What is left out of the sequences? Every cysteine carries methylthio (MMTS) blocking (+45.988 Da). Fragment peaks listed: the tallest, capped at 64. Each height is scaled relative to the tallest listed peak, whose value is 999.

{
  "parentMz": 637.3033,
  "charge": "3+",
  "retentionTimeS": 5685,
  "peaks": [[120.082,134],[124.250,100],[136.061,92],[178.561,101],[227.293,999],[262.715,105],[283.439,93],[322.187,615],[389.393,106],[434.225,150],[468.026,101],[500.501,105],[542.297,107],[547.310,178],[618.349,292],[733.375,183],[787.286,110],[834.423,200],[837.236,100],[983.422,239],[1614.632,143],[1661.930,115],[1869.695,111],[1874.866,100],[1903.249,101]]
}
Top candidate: VNSQLISNACTDALSAEK (highly likely)
PTMs: only the fixed ones; Theoretical neutral mass: 1908.8921 Da; Mass error: -2.1 ppm; Matched intensity: 29%; Bonds covered: 7 of 17; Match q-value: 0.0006; Order not fixed by the main ion series: V1-L5, I6-A9, S15-K18
Assignments: [(434.23, "y(4)+"), (542.30, "b(5)+"), (547.31, "y(5)+"), (618.35, "y(6)+"), (733.38, "y(7)+"), (834.42, "y(8)+"), (983.42, "y(9)+")]

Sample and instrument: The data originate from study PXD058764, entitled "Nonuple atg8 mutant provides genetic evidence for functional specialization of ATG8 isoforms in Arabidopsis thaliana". Organism of origin: Arabidopsis thaliana. Experimental condition: strain: Col-0; material: seedlings, 7-day-old; extract: streptavidin pull-down of biotinylated proteins, on-bead trypsin digest. Enzymatic digestion was performed using trypsin. Recorded with HCD fragmentation (instrument: Orbitrap Exploris 480).